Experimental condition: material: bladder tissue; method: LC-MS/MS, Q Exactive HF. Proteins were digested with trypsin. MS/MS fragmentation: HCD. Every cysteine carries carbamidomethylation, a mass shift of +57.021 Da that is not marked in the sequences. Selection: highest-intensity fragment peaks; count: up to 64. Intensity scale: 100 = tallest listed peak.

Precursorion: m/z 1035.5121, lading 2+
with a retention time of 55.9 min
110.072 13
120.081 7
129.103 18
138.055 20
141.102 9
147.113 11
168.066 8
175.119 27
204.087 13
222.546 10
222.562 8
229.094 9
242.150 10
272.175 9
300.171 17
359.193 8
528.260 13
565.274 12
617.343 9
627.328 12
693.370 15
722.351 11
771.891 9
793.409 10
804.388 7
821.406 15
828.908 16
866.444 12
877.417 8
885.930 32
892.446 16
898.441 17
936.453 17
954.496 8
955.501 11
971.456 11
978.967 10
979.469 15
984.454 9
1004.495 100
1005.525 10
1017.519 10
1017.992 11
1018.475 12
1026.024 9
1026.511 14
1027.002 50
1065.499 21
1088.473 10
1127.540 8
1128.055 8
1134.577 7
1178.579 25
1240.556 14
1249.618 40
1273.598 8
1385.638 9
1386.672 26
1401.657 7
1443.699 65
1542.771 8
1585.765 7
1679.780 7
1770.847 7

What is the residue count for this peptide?
Residue count: 17.

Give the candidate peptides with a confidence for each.
1. LWNNVGHALENEKNFER 0.99

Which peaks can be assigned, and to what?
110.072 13 Imm-H
120.081 7 Imm-F
129.103 18 unassigned
138.055 20 unassigned
141.102 9 unassigned
147.113 11 unassigned
168.066 8 unassigned
175.119 27 y1
204.087 13 unassigned
222.546 10 unassigned
222.562 8 unassigned
229.094 9 int(NN)
242.150 10 unassigned
272.175 9 a2
300.171 17 b2
359.193 8 unassigned
528.260 13 b4
565.274 12 y4
617.343 9 unassigned
627.328 12 b5
693.370 15 y5
722.351 11 y12 2+
771.891 9 y13 2+
793.409 10 a7
804.388 7 b7-NH3
821.406 15 b7
828.908 16 y14 2+
866.444 12 unassigned
877.417 8 y15-NH3 2+
885.930 32 y15 2+
892.446 16 b8
898.441 17 unassigned
936.453 17 y7
954.496 8 unassigned
955.501 11 unassigned
971.456 11 unassigned
978.967 10 y16 2+
979.469 15 y16 2+ M+1
984.454 9 unassigned
1004.495 100 unassigned
1005.525 10 b9
1017.519 10 unassigned
1017.992 11 unassigned
1018.475 12 unassigned
1026.024 9 unassigned
1026.511 14 parent-H2O 2+
1027.002 50 parent-NH3 2+
1065.499 21 y8
1088.473 10 unassigned
1127.540 8 unassigned
1128.055 8 unassigned
1134.577 7 b10
1178.579 25 y9
1240.556 14 unassigned
1249.618 40 y10
1273.598 8 unassigned
1385.638 9 unassigned
1386.672 26 y11
1401.657 7 unassigned
1443.699 65 y12
1542.771 8 y13
1585.765 7 unassigned
1679.780 7 unassigned
1770.847 7 y15

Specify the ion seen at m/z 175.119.
The signal at m/z 175.119 is annotated y1: the last residue (R), charge 1+.